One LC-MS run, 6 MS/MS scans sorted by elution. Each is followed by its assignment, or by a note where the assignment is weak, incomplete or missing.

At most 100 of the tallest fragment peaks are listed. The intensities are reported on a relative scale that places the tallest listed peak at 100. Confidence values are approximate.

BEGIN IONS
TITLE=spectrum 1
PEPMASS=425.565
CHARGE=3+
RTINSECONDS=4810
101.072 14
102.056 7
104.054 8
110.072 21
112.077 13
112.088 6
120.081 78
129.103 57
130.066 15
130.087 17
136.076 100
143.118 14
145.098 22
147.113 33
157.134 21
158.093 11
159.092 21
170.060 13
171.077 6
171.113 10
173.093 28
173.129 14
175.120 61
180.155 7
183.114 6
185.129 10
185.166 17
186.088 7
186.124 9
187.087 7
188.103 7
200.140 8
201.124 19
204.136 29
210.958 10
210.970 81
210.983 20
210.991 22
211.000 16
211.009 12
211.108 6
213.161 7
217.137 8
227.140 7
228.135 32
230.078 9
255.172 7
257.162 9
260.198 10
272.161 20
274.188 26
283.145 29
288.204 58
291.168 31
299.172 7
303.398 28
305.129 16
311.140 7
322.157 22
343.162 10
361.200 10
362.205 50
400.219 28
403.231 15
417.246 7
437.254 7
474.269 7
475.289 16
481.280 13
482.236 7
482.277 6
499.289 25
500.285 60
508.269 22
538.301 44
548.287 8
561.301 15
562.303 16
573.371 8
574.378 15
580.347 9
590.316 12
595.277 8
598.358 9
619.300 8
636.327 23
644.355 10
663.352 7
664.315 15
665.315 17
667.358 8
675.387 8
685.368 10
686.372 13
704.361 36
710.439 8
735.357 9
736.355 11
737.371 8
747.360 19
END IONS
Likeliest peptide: TAVQVANDLASGK picked at isotope +1
Assignment confidence: 0.99
Alternatives: n/a
Ion assignments: 129.103 = y1-H2O, 362.205 = y4, 704.361 = y7, 147.113 = y1, 291.168 = y3, 204.136 = y2, 173.093 = b2, 400.219 = b4, 499.289 = b5, 145.098 = a2, 272.161 = b3, 130.087 = y1-NH3, 475.289 = y5, 101.072 = Imm-Q, 481.280 = b5-H2O, 590.316 = y6, 186.124 = y2-H2O

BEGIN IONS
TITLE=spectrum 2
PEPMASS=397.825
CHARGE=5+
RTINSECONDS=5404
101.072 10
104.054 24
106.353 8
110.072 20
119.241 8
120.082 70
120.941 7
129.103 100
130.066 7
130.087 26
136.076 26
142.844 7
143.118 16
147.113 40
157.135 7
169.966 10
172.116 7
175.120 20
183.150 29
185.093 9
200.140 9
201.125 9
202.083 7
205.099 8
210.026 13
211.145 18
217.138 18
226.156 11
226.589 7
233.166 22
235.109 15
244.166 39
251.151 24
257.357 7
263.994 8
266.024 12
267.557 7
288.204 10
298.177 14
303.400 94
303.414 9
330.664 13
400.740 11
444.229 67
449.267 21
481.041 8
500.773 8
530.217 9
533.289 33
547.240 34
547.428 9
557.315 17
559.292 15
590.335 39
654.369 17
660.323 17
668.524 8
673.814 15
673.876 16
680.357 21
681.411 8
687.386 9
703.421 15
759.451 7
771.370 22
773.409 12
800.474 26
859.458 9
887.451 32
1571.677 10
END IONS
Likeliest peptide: SNHAHILNISPPLSMKPK picked at isotope +1
Assignment confidence: 0.99
Alternatives: n/a
Ion assignments: 129.103 = y1-H2O, 444.229 = b8++, 147.113 = y1, 590.335 = y5, 244.166 = y2, 547.240 = b5, 887.451 = b8, 800.474 = y7, 130.087 = y1-NH3, 104.054 = Imm-M, 449.267 = y8++, 110.072 = Imm-H, 654.369 = y12-NH3++, 557.315 = internal PLSMK, 660.323 = b6, 703.421 = y6, 298.177 = internal ISP, 330.664 = b6++, 773.409 = b7, 400.740 = y7++, 226.156 = y2-H2O, 530.217 = b5-NH3, 859.458 = a8, 500.773 = b9++, 202.083 = b2

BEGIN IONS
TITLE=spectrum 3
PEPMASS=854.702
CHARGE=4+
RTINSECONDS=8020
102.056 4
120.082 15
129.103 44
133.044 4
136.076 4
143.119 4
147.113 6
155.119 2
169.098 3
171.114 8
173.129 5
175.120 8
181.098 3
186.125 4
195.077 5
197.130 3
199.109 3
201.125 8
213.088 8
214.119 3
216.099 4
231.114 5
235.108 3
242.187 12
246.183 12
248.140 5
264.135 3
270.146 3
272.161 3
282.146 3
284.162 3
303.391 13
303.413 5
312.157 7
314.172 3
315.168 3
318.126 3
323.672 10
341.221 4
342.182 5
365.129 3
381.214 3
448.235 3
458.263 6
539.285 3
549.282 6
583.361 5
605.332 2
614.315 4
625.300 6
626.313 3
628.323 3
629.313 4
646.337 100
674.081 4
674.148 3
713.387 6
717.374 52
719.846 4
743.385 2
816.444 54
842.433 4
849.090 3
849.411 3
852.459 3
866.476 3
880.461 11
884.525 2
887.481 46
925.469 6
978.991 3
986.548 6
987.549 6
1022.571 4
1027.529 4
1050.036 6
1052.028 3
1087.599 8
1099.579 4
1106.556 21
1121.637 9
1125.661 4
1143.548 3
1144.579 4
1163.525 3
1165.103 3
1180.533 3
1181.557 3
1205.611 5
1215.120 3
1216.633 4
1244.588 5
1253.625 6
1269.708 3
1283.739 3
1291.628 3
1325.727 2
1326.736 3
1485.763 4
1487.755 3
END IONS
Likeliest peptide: LKPPFPADVGVFGC[Carbamidomethyl]PTTVTNVETVAVAPTIC[Carbamidomethyl]R picked at isotope +2
Assignment confidence: 0.98
Alternatives: n/a
Ion assignments: 646.337 = y5, 816.444 = y7, 717.374 = y6, 887.481 = y8, 120.082 = Imm-F, 242.187 = b2, 323.672 = y5++, 1121.637 = b11, 175.120 = y1, 201.125 = internal TV, 1087.599 = y10, 171.114 = internal VA, 625.300 = internal PPFPAD, 1050.036 = b20++, 987.549 = y9 iso1, 549.282 = y4, 986.548 = y9, 342.182 = internal PPF, 1205.611 = b23-H2O++, 173.129 = internal TV-CO, 583.361 = b5, 1216.633 = y11, 133.044 = Imm-C(cam), 186.125 = internal NV-CO, 216.099 = internal TN, 1099.579 = b21++, 629.313 = y5-NH3, 1485.763 = b14, 102.056 = Imm-E, 143.119 = internal VA-CO, 1022.571 = b10, 341.221 = internal VAVA, 842.433 = b16++, 614.315 = internal PTTVTN, 318.126 = y2-NH3, 539.285 = internal PADVGV, 199.109 = internal PT, 628.323 = y5-H2O, 181.098 = internal PT-H2O, 315.168 = internal VTN, 1326.736 = b13 iso1, 270.146 = internal APT, 866.476 = b8, 272.161 = internal TVA, 214.119 = internal NV, 448.235 = y3, 169.098 = internal PA, 365.129 = internal FGC[Carbamidomethyl], 743.385 = b14++, 1325.727 = b13

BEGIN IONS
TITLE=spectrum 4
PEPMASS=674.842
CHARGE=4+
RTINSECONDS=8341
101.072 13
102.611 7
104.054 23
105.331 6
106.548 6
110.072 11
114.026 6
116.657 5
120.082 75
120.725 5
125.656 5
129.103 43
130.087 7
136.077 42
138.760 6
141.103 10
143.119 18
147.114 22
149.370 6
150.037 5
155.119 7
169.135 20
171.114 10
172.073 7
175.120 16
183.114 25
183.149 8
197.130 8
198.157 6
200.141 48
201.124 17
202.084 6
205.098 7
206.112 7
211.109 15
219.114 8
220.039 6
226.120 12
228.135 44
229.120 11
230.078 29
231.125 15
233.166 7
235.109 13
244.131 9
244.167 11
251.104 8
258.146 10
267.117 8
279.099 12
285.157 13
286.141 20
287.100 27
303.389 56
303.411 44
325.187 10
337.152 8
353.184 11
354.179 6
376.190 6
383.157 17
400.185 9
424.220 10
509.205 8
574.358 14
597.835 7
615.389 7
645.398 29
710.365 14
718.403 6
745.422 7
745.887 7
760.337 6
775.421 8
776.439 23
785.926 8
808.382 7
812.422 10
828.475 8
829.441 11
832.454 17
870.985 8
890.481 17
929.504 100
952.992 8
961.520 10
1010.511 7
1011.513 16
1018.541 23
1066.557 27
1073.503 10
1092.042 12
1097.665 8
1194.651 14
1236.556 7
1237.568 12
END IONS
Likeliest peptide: INDGIYDFTSFIDKHPGGPFWIR picked at isotope +1
Assignment confidence: 0.99
Alternatives: n/a
Ion assignments: 929.504 = y8, 120.082 = Imm-F, 200.141 = a2, 228.135 = b2, 136.077 = Imm-Y, 1066.557 = y9, 287.100 = internal NDG, 286.141 = internal DGI, 832.454 = y7, 383.157 = b4-NH3, 175.120 = y1, 211.109 = b2-NH3, 1194.651 = y10, 1092.042 = y18++, 110.072 = Imm-H, 400.185 = b4, 952.992 = y16++, 775.421 = y6, 1010.511 = y17++, 597.835 = y10++, 376.190 = internal FID, 718.403 = y5

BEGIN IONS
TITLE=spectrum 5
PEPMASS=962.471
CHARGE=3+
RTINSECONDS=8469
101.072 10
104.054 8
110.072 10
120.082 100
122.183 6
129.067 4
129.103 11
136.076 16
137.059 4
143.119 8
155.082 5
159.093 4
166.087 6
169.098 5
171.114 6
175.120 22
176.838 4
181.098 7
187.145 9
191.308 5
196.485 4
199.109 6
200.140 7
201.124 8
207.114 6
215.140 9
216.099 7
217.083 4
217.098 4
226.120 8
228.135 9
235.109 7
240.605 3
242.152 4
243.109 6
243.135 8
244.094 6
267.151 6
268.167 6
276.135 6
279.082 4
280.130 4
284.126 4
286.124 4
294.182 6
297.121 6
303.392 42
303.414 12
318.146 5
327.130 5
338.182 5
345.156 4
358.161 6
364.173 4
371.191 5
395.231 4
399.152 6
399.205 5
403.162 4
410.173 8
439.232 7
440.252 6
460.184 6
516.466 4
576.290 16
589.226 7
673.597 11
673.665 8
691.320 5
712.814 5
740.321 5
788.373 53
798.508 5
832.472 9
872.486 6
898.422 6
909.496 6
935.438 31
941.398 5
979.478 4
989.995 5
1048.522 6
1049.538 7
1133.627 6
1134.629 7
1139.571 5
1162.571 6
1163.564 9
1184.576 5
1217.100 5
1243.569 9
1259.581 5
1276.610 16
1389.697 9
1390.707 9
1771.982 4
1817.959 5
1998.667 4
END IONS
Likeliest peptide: GAFSENAQ[Deamidated]VFSQNLLNNIFPDHTYR picked at isotope +2
Assignment confidence: 0.45
Alternatives: GAFSEN[Deamidated]AQVFSQNLLNNIFPDHTYR picked at isotope +2, probability 0.15; GAFSENAQVFSQNLLNNIFPDHTYR picked at isotope +3, probability 0.15; GAFSENAQVFSQN[Deamidated]LLNNIFPDHTYR picked at isotope +2, probability 0.10
Ion assignments under the best match: 120.082 = Imm-F, 788.373 = y6, 935.438 = y7, 175.120 = y1, 1276.610 = y10, 576.290 = y4, 136.076 = Imm-Y, 110.072 = Imm-H, 101.072 = a2, 1390.707 = y11 iso1, 1389.697 = y11, 228.135 = internal NL, 216.099 = internal SQ, 200.140 = internal NL-CO, 235.109 = internal FS, 589.226 = b6-NH3, 439.232 = y3, 244.094 = internal EN, 276.135 = b3, 1048.522 = y8, 243.109 = internal QN, 1162.571 = y9, 207.114 = internal FS-CO, 1259.581 = y10-NH3, 1139.571 = y19++, 989.995 = y16++, 338.182 = y2, 691.320 = y5, 129.067 = b2, 345.156 = b4-H2O, 217.083 = internal SE, 217.098 = internal FS-H2O

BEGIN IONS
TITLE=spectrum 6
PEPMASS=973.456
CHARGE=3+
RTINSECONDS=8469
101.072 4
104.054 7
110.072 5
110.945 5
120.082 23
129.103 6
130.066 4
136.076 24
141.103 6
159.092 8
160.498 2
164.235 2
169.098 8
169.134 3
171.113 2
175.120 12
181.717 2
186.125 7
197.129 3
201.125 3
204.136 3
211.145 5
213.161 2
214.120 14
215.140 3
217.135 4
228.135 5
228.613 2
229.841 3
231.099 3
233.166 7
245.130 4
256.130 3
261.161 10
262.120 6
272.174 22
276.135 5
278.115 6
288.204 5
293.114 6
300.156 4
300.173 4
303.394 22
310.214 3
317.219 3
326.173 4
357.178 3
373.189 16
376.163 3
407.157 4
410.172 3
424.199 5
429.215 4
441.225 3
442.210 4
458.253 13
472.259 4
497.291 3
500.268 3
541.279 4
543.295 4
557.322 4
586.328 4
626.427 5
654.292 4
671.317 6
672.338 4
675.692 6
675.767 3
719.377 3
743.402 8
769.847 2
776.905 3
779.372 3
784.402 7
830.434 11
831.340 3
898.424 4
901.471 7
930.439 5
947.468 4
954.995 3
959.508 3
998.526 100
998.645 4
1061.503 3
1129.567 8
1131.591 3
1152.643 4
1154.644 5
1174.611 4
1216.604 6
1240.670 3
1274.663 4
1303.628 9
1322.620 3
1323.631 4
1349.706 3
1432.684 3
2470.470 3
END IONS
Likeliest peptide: WLENQLYNFNYESSMPASWVWPR picked at isotope +1
Assignment confidence: 0.98
Alternatives: n/a
Ion assignments: 998.526 = y8, 136.076 = Imm-Y, 120.082 = Imm-F, 272.174 = y2, 373.189 = internal SWV, 458.253 = y3, 175.120 = y1, 830.434 = y6, 1303.628 = y11, 159.092 = Imm-W, 1129.567 = y9, 169.098 = internal PA, 743.402 = y5, 784.402 = b6, 901.471 = y7, 104.054 = Imm-M, 671.317 = b5, 141.103 = internal PA-CO, 262.120 = internal NF, 1216.604 = y10, 278.115 = internal YN, 293.114 = internal YE, 930.439 = b7-NH3, 557.322 = y4, 101.072 = Imm-Q, 1323.631 = b10 iso1, 947.468 = b7, 442.210 = internal PASW, 300.173 = b2, 654.292 = b5-NH3, 407.157 = internal NYE, 429.215 = b3, 541.279 = internal PASWV, 1322.620 = b10, 256.130 = internal PAS, 357.178 = internal LEN, 376.163 = internal NFN, 1061.503 = b8, 1432.684 = y12, 441.225 = y3-NH3

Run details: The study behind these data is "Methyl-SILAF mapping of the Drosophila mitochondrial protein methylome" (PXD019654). This sample is of Drosophila melanogaster origin. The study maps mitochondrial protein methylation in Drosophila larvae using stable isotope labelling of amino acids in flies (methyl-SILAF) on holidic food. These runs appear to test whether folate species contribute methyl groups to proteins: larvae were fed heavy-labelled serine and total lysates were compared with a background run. Digestion enzyme: trypsin. Fragment ions were generated by HCD.